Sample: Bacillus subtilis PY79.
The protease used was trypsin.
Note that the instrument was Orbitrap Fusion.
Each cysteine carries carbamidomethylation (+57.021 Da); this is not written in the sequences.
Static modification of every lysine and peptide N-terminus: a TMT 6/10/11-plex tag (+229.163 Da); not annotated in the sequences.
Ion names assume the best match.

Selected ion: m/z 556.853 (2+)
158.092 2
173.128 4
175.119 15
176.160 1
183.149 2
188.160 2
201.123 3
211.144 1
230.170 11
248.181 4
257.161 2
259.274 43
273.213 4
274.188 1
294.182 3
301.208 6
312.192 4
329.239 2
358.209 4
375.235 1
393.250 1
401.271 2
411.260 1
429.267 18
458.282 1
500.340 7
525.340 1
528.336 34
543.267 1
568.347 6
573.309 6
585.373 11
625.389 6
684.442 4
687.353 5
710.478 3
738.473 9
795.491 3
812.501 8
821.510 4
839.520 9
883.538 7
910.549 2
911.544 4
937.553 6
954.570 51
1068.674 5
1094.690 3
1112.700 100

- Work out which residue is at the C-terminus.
  Arginine [R].

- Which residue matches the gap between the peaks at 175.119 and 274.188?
  The spacing of 99.069 matches valine (V), whose residue mass is 99.068.

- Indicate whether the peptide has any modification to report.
  No, there is none to report.

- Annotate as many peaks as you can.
  158.092 is y1-NH3, 175.119 is y1, 230.170 is intact tag, 257.161 is y2-NH3, 273.213 is a1, 274.188 is y2, 294.182 is internal PIT-H2O, 301.208 is b1, 312.192 is internal PIT, 358.209 is y3-NH3, 375.235 is y3, 401.271 is a2, 411.260 is b2-H2O, 429.267 is b2, 500.340 is a3, 528.336 is b3, 568.347 is y5-NH3, 585.373 is y5, 625.389 is b4, 684.442 is y6, 710.478 is a5, 738.473 is b5, 812.501 is y7, 821.510 is b6-H2O, 839.520 is b6, 1112.700 is precursor

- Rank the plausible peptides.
  AQVPITVR, probability 99%

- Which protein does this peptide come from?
  Acetoin:2,6-dichlorophenolindophenol oxidoreductase subunit beta (acoB, O34591), residues 122 to 129.

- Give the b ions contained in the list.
  b1, b2, b3, b4, b5 and b6.

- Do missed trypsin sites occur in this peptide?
  None were missed.

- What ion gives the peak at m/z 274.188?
  m/z 274.188 = y2; the last 2 residues (VR), charge 1+.